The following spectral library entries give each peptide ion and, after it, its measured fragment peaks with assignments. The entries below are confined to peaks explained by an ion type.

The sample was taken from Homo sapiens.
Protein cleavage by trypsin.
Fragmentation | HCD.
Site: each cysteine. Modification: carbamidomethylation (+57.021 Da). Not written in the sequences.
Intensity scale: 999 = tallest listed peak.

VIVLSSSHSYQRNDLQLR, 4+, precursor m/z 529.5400
173.129	22	internal LS-CO
175.119	58	y1
185.165	999	a2
201.123	25	internal LS
213.160	417	b2
300.192	23	internal VLS
312.227	34	b3
477.248	47	y11+++
506.259	43	y12+++
535.269	74	y13+++
564.280	303	y14+++
601.974	298	y15+++
602.309	380	y15+++ M+1
603.322	47	y9++
634.997	259	y16+++
635.331	364	y16+++ M+1
646.839	180	y10++
672.690	21	y17+++
715.367	127	y11++
758.882	136	y12++
793.895	28	b14++
802.400	213	y13++
836.908	56	y14-H2O++
837.408	95	y14-NH3++
845.915	979	y14++
893.952	39	y15-NH3++
902.458	274	y15++
P(correct): 99%